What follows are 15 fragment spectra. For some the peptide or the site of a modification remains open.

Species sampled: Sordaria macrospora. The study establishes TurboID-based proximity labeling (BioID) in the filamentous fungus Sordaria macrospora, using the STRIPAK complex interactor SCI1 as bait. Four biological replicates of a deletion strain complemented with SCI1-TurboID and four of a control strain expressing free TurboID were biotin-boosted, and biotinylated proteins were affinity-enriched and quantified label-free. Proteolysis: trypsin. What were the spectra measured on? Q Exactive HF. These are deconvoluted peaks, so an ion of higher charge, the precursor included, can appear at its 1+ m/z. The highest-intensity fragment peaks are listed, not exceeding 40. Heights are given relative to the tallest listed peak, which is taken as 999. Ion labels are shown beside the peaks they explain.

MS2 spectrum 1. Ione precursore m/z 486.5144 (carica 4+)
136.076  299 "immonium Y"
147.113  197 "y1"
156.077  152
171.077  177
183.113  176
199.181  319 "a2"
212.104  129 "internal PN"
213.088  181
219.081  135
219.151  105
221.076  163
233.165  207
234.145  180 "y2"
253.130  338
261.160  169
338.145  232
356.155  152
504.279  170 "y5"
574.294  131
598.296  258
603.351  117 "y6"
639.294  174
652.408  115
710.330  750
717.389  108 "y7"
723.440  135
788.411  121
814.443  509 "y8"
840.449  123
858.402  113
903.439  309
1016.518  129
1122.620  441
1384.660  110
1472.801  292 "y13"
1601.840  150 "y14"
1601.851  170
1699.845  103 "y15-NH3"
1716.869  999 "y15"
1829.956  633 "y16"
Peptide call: ILDEYRPNKPNVGNVSK
Certainty: 99%
Share of listed intensity explained: 44% | Backbone bonds with an ion: 10 of 16 | Neutral mass: 1942.028 Da | Order taken from the database: Y5-K9, G13-V15

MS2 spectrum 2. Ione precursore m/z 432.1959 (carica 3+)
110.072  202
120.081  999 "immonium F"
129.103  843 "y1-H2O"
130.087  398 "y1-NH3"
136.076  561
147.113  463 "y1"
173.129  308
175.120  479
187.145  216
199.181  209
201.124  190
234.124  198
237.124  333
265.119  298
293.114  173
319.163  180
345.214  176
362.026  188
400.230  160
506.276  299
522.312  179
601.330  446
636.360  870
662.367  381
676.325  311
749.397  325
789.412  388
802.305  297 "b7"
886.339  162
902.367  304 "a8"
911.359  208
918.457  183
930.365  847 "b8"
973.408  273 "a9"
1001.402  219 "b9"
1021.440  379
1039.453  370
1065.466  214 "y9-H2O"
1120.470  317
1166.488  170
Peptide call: NPPTPQEQAFK, carrying a calcium ion in place of two protons (+37.947 Da) at an undetermined site
Certainty: 40%
Neutral mass: 1293.566 Da

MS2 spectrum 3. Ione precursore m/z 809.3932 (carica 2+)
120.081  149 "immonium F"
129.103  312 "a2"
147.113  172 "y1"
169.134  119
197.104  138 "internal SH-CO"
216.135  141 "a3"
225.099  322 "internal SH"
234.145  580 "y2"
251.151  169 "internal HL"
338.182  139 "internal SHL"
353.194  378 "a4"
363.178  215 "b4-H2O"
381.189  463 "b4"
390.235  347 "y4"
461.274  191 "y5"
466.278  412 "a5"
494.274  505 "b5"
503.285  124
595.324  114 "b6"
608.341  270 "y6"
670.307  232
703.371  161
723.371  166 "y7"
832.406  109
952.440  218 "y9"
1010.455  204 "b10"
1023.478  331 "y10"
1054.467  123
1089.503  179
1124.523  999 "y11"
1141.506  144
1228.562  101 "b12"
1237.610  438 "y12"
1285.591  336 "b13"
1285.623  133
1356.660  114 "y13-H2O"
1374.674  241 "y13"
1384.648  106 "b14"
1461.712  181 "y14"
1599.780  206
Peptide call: GVSHLTANDDFAGVSK
Certainty: 99%
Share of listed intensity explained: 85% | Backbone bonds with an ion: 13 of 15 | Neutral mass: 1616.772 Da | Order taken from the database: G1-V2, N8-D9

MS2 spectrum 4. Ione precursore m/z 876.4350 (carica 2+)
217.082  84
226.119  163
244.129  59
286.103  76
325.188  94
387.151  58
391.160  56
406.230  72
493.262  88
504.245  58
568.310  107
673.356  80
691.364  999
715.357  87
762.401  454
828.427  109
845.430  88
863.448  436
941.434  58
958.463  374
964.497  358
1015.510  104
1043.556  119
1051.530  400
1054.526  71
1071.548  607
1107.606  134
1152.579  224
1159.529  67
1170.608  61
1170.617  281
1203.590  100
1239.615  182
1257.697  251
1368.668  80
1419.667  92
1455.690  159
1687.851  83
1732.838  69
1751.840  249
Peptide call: unassigned
Neutral mass: 1750.855 Da

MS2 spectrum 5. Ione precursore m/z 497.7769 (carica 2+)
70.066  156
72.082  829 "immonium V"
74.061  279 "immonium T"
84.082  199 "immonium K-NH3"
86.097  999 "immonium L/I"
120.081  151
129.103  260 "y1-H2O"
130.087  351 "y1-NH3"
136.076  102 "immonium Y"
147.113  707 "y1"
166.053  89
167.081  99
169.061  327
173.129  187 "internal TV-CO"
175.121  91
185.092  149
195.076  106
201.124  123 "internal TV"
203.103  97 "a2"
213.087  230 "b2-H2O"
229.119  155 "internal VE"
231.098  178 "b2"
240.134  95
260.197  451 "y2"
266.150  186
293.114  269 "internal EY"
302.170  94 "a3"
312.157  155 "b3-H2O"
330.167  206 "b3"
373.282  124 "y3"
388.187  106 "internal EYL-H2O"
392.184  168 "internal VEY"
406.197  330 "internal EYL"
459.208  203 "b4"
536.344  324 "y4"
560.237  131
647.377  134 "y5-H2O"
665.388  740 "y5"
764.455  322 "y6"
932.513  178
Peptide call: [Formyl]-TTVEYLIK
Certainty: 85%
Share of listed intensity explained: 83% | Backbone bonds with an ion: 6 of 7 | Neutral mass: 993.539 Da | Order taken from the database: T1-T2

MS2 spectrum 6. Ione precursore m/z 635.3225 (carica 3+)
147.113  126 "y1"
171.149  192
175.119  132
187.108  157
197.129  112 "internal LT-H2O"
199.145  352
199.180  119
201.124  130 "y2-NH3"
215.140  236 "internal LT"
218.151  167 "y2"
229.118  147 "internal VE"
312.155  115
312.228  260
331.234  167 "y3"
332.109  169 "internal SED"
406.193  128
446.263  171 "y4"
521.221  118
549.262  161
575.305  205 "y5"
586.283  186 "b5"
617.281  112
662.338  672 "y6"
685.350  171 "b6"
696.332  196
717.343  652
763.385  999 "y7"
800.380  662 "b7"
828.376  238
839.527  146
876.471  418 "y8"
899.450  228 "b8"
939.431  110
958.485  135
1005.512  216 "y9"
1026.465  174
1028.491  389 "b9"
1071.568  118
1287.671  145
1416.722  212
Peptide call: VKENN[Deamidated]VDVELTSEDLAK
Certainty: 55%
Lower-ranked matches: VKEN[Deamidated]NVDVELTSEDLAK (45%)
Positional isomers that this scan does not fully resolve.
Neutral mass: 1902.946 Da

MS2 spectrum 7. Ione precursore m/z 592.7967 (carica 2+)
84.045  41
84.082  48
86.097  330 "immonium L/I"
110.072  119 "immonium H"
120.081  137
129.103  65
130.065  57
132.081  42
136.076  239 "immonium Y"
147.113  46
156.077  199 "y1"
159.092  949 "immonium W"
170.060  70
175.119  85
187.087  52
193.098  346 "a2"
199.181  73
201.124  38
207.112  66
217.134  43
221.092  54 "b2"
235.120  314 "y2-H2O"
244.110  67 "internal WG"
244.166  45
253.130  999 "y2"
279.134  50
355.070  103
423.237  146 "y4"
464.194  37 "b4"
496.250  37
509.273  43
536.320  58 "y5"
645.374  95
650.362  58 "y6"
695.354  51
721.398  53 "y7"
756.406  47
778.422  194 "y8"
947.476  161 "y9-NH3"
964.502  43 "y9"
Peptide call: GYWGANLGLPH
Certainty: 99%
Share of listed intensity explained: 77% | Backbone bonds with an ion: 8 of 10 | Neutral mass: 1183.579 Da | Order taken from the database: G1-Y2, G8-L9

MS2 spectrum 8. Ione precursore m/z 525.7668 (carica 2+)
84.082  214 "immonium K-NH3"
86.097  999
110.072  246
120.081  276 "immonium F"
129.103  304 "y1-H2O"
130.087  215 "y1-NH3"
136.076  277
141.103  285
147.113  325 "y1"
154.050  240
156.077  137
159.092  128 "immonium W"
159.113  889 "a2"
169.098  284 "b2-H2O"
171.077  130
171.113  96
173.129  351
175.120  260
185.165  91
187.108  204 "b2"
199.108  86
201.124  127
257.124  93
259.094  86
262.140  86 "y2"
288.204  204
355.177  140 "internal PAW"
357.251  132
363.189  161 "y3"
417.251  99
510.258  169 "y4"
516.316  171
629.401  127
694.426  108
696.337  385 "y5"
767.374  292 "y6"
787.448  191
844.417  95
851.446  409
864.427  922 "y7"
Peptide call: SVPAWFTDK
Certainty: 99%
Share of listed intensity explained: 50% | Backbone bonds with an ion: 7 of 8 | Neutral mass: 1049.519 Da | Order taken from the database: S1-V2

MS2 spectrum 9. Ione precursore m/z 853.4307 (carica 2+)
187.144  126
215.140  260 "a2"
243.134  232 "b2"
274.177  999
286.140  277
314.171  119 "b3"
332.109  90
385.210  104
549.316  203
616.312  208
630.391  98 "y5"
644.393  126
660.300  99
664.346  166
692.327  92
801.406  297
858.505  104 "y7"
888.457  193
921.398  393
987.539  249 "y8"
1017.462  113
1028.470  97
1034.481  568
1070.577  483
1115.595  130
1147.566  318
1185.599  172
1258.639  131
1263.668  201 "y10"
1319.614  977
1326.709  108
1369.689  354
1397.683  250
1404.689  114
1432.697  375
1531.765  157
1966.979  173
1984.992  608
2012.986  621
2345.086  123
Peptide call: LEAEFQ[Deamidated]EEVLQLEK
Certainty: 40%
Lower-ranked matches: LEAEFQEEVLQLEK with an M+1 precursor (20%)
Either deamidation, or the instrument picked a heavier isotope.
Neutral mass: 1704.847 Da

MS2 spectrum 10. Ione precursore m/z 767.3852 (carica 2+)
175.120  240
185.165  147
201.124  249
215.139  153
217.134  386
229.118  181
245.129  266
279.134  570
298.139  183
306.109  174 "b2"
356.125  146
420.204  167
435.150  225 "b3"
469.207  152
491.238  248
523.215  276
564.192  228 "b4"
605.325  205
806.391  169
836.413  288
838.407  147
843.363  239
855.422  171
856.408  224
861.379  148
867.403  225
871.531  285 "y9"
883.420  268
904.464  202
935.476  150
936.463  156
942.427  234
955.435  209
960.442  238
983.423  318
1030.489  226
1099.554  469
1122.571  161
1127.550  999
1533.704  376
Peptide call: [Formyl]-NYEEVIEIAVAAGK
Certainty: 25%
Neutral mass: 1532.756 Da

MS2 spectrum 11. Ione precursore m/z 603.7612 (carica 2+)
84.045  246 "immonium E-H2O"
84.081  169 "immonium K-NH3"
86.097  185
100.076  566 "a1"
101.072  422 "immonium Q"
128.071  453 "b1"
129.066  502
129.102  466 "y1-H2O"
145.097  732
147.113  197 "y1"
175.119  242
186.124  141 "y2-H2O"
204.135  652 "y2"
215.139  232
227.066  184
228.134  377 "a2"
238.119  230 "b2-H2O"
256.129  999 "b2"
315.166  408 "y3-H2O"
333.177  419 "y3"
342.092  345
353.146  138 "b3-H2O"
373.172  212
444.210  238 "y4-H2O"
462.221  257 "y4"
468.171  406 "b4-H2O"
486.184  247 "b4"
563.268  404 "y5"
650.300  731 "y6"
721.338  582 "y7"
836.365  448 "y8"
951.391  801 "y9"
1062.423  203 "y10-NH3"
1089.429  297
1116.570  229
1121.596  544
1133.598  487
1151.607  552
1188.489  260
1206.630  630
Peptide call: [Formyl]-VQDDASTEEGK
Certainty: 90%
Share of listed intensity explained: 64% | Backbone bonds with an ion: 10 of 10 | Neutral mass: 1205.508 Da | Order taken from the database: none

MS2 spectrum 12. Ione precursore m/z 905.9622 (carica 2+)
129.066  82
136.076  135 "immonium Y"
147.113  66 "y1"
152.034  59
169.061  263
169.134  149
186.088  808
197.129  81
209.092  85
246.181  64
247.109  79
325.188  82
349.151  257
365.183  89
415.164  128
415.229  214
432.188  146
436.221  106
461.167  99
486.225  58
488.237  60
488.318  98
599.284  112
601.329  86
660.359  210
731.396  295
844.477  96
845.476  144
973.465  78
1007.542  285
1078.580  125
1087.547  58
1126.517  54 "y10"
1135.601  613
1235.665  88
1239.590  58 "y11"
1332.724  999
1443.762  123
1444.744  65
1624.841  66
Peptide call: VTVGDVIYIEANTGAC[Carbamidomethyl]K with an M+1 precursor
Certainty: 60%
Lower-ranked matches: RMEAQEAEQHLEIVK (10%)
The evidence is split between these peptides.
Neutral mass: 1809.910 Da (M+1 peak)

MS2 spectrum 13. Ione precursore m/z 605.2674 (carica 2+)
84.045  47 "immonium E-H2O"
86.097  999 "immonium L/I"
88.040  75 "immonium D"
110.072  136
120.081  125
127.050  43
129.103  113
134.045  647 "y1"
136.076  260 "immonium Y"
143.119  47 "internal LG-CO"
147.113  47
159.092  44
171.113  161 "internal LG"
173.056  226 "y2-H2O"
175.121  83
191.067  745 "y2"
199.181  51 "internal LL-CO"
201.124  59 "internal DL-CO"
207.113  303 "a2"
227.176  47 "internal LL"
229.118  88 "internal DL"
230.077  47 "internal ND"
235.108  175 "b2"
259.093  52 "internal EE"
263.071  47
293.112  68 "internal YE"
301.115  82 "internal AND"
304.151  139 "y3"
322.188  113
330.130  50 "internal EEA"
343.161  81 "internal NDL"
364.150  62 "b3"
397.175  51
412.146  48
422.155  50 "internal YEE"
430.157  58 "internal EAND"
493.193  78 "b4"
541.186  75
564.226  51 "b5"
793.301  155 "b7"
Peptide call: AYEEANDLLGD
Certainty: 99%
Share of listed intensity explained: 84% | Backbone bonds with an ion: 8 of 10 | Neutral mass: 1208.520 Da | Order taken from the database: A1-Y2, N6-D7

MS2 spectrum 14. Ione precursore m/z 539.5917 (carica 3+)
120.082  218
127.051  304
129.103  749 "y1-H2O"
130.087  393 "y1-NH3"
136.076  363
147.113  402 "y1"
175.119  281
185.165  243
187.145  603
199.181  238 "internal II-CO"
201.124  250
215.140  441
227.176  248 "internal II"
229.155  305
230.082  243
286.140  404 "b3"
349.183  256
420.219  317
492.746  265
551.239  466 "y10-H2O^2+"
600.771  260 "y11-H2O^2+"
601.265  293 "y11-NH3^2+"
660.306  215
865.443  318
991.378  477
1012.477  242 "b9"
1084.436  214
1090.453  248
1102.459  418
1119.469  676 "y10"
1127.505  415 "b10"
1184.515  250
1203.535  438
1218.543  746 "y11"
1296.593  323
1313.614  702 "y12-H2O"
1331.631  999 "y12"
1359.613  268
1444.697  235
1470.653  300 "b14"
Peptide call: GDIIVPELHDASGQK, carrying a calcium ion in place of two protons (+37.947 Da) at an undetermined site
Certainty: 90%
Neutral mass: 1615.753 Da

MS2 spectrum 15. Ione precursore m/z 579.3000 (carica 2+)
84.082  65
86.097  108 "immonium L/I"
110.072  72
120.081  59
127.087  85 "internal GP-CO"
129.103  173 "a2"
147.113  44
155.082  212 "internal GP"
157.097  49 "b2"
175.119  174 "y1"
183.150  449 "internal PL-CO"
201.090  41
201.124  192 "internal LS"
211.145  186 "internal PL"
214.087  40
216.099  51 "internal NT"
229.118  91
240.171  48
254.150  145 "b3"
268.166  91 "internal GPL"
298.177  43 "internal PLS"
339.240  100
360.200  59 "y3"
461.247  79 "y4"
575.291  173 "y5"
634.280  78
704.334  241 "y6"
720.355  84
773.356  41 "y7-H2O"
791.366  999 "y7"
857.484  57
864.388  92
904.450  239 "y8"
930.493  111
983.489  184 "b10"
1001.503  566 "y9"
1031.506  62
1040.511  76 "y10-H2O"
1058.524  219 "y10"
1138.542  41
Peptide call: VGPLSENTGQR
Certainty: 99%
Share of listed intensity explained: 82% | Backbone bonds with an ion: 9 of 10 | Neutral mass: 1156.585 Da | Order taken from the database: G9-Q10